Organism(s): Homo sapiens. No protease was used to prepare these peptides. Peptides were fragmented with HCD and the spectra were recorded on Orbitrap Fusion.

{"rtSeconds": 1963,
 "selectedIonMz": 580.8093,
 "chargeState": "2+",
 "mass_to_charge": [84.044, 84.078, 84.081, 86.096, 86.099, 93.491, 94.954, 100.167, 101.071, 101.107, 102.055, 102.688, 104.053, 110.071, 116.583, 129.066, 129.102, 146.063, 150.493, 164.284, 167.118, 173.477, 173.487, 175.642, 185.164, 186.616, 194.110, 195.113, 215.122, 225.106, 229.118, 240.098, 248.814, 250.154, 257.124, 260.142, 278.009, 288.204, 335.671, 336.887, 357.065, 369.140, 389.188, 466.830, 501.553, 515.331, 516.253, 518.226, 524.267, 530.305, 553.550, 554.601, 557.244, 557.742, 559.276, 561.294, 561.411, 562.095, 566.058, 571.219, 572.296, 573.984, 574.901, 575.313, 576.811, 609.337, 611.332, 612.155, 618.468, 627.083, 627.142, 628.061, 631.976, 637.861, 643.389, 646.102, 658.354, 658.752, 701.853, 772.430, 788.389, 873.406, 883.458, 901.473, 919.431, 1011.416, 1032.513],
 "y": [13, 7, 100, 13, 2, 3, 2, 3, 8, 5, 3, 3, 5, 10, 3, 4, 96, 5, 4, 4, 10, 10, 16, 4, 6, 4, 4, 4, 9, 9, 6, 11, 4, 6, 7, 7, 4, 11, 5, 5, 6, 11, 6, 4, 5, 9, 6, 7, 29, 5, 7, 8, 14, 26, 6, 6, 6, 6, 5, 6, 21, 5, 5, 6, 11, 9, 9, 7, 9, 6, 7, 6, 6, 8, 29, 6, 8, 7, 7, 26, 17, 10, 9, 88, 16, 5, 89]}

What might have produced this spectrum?
KMEEQQVRL
Confidence in the match: firm, 99%

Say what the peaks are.
| m/z | ion |
|---|---|
| 84.044 | E-H2O immonium |
| 84.081 | K-NH3 immonium |
| 86.096 | L/I immonium |
| 101.071 | Q immonium |
| 101.107 | a1 |
| 102.055 | E immonium |
| 104.053 | M immonium |
| 260.142 | b2 |
| 288.204 | y2 |
| 389.188 | b3 |
| 515.331 | y4 |
| 518.226 | b4 |
| 572.296 | p-NH3^2 |
| 643.389 | y5 |
| 772.430 | y6 |
| 873.406 | b7 |
| 883.458 | y7-H2O |
| 901.473 | y7 |
| 1032.513 | y8 |

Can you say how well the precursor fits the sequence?
The m/z calculates to 580.8082, so the error is +1.8 ppm.